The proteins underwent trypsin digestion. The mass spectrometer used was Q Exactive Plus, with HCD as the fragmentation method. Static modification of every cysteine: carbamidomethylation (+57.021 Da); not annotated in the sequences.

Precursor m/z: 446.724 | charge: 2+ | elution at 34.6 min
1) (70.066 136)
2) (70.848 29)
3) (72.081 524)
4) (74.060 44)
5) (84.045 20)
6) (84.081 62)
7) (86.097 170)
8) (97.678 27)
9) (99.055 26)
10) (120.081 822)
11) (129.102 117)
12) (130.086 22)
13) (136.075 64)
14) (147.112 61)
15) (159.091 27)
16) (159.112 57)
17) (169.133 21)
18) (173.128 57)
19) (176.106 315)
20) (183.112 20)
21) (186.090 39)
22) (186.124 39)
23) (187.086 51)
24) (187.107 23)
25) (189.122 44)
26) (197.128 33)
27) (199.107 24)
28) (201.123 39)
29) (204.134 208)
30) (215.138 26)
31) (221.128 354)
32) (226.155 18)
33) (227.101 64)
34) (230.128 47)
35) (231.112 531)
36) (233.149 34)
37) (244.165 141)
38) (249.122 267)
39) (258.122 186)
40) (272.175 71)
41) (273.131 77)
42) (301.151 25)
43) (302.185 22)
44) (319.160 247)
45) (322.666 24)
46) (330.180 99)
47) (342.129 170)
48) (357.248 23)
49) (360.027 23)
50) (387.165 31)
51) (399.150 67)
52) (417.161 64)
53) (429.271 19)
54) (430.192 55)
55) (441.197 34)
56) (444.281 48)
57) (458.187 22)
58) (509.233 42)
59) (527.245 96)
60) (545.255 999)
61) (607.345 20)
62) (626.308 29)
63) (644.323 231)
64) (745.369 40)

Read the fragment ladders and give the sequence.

Precursor m/z 446.724 at 2+ works out to 891.433 Da neutral mass.

y ladder, read from the C-terminal end, beginning with water plus a proton (19.018):
y1 147.112: +128.094 = K
y2 204.134: +57.022 = G
y3 319.160: +115.026 = possibly D
y5 545.255: +226.095 = possibly E + P
y6 644.323: +99.068 = V
y7 745.369: +101.046 = T
Going from the last y ion to the whole peptide (MH+): 147.07 = F

Putting the steps together: FTV<gap 226.095><gap 115.026>GK. This is not a full sequence.

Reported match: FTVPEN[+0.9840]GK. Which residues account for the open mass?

The gap of 226.095 is PE, calculated 226.095.
The gap of 115.026 is N[+0.9840], calculated 115.027.
Total: 891.434 Da calculated, 891.433 Da from the precursor.

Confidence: secure
Peak identities:
147.112  y1+
204.134  y2+
319.160  y3+
545.255  y5+
273.131  y5++
644.323  y6+
322.666  y6++
745.369  y7+
249.122  b2+
129.102  y1-H2O+
130.086  y1-NH3+
186.124  y2-H2O+
187.107  y2-NH3+
301.151  y3-H2O+
430.192  y4-H2O+
527.245  y5-H2O+
626.308  y6-H2O+
231.112  b2-H2O+
330.180  b3-H2O+
221.128  a2+
169.133  internal VP-CO
173.128  internal TV-CO
183.112  internal TV-H2O
197.128  internal VP
199.107  internal PE-CO
201.123  internal TV
227.101  internal PE
342.129  internal PEN[+0.9840]
399.150  internal PEN[+0.9840]G
441.197  internal VPEN[+0.9840]
70.066  immonium P
72.081  immonium V
74.060  immonium T
84.045  immonium E-H2O
84.081  immonium K-NH3
120.081  immonium F